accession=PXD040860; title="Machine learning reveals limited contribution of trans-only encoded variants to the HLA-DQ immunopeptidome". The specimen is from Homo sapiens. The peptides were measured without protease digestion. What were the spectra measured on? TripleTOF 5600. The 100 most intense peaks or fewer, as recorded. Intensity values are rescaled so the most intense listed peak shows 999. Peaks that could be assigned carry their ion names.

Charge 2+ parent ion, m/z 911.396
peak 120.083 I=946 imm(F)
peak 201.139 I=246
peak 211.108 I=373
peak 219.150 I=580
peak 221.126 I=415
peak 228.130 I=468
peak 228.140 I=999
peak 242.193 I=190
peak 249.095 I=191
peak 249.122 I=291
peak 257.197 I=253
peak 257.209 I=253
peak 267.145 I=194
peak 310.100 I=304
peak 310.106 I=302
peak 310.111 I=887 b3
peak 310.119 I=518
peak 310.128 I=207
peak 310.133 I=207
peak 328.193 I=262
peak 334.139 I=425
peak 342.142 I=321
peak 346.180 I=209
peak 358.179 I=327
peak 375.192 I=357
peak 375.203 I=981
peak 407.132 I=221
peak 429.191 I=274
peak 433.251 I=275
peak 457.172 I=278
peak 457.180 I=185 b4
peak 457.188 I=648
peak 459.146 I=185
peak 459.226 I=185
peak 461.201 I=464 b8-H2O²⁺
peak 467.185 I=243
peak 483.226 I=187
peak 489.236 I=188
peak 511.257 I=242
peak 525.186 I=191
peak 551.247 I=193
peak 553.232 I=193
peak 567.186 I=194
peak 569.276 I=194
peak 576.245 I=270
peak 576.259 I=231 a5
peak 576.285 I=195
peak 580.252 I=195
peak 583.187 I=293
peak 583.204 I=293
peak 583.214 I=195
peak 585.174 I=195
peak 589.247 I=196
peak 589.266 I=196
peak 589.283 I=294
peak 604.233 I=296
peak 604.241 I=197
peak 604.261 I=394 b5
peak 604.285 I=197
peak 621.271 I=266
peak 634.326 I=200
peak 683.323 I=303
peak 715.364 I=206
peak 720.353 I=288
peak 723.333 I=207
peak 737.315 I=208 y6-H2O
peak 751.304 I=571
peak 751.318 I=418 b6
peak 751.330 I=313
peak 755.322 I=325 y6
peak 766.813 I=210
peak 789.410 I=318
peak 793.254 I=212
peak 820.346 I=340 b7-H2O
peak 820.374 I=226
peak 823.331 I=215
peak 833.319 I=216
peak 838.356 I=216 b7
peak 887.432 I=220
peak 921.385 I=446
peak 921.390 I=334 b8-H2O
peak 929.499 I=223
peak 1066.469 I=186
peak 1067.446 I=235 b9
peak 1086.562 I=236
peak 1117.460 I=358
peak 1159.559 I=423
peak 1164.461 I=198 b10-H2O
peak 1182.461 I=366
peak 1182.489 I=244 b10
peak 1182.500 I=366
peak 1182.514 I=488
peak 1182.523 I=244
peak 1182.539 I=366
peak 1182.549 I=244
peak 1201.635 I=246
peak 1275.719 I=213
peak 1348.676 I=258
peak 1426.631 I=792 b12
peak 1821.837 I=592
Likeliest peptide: DGHFFFSTQDPFTFE (very high, 99%)
Modified residues: none; Chemical formula: C87H108N18O26; Backbone bonds with an ion: 8 of 14; From protein: Calcium-binding and coiled-coil domain-containing protein 1 (CALCOCO1, Q9P1Z2); Protein's organism: Homo sapiens; Neutral mass: 1820.777 Da; Residues the ladder does not order: D1-H3, T8-Q9, P11-F12, T13-E15